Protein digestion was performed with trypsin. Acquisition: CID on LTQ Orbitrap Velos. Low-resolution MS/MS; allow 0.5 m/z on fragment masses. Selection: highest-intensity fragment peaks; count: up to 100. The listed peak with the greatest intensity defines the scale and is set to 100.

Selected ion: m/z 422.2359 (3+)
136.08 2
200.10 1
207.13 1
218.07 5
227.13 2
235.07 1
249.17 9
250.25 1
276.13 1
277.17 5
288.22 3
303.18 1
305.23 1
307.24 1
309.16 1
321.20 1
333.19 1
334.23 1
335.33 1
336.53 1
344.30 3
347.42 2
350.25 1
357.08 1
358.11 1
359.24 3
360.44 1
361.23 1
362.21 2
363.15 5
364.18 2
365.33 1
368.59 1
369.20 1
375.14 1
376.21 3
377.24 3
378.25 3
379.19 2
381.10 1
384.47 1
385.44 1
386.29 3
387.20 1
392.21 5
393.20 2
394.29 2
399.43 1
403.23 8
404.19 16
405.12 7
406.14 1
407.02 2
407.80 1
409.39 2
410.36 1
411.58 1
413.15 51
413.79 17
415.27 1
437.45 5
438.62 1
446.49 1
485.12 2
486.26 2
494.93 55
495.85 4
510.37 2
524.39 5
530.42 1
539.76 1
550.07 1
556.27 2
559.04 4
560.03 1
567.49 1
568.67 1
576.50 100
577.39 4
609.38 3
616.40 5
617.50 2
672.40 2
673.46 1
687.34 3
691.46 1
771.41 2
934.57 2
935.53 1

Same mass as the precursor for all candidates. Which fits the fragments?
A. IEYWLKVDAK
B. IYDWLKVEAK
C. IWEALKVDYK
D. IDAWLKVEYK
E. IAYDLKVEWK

The answer is B. Matching the b and y ions to the spectrum gives 7 for A, 14 for B, 3 for C, 5 for D and 3 for E.

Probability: 99%
Identified fragments:
y2 218.07
a2 249.17
b2 277.17
y6++ 344.30
b3 392.21
b3 iso1 393.20
y7++ 437.45
y8++ 494.93
b8++ 524.39
y9++ 576.50
y6 687.34